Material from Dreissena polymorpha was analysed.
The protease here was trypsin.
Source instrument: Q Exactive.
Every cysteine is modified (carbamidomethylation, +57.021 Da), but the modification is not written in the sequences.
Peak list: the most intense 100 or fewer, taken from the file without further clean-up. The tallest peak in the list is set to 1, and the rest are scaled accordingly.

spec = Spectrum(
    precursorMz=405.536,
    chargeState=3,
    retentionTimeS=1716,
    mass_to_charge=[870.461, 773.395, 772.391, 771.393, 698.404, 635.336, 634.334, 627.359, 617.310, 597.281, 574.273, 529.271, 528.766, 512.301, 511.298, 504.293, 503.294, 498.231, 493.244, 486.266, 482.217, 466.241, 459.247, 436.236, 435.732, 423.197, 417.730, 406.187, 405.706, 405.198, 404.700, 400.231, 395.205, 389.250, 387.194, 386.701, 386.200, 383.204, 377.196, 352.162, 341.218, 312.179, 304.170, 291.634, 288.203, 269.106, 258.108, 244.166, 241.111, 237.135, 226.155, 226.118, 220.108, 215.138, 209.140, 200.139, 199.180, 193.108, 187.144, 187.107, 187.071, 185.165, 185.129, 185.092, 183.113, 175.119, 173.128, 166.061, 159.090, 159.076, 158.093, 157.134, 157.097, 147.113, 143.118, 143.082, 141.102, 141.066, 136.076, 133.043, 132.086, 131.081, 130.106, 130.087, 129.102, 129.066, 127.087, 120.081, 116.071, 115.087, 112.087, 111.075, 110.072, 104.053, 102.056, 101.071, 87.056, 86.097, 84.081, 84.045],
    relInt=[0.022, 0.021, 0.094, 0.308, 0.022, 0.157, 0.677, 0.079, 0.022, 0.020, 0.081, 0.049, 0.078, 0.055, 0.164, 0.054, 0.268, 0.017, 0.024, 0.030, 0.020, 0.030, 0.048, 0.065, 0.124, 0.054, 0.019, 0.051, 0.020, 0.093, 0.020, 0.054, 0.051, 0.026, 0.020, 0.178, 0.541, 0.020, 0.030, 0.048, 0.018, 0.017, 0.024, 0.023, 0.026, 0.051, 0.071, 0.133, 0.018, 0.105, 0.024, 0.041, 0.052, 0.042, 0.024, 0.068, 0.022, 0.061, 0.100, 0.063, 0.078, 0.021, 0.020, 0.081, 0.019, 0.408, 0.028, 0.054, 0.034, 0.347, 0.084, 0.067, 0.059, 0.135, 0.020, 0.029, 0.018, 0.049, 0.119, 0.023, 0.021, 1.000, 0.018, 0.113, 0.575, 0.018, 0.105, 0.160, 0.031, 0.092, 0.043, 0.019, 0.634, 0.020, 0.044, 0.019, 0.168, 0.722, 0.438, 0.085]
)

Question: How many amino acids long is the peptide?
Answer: Residues: 11.

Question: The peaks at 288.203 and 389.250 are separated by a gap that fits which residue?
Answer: The distance between the peaks is 101.047, which fits the residue mass of threonine (T), 101.048.

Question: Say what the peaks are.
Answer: y1 +R (175.119); y2 +L (288.203); y3 +T (389.250); y4 +N (503.294); y5 +M (634.334); y6 +H (771.393); y6 2+ (386.200); y7 +V (870.461); y7 2+ (435.732); y8 2+ +D (493.244); y9 2+ +A (528.766); b2 +SA (159.076); y1-NH3 (158.093); y4-NH3 (486.266); y5-NH3 (617.310); y6-H2O 2+ (377.196); b2-H2O (141.066); a2 (131.081); internal-AA-CO (115.087); internal-AA (143.082); internal-AD (187.071); internal-TL-CO (187.144); internal-VH-CO (209.140); internal-TL (215.138); internal-VH (237.135); internal-HM-CO (241.111); internal-AAD (258.108); internal-HM (269.106); internal-DVH (352.162); internal-ADVH (423.197); internal-VHMN (482.217); imm L/I (86.097); imm N (87.056); imm M (104.053); imm H (110.072); imm R-NH3 (112.087); imm H isotope (111.075); a2 isotope (132.086); y6 2+ isotope (386.701); y7 2+ isotope (436.236); y4 isotope (504.293); y9 2+ isotope (529.271); y5 isotope (635.336); y6 isotope (772.391); y6 2nd isotope (773.395)

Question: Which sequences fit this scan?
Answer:
1. SAADVHMNTLR | 99%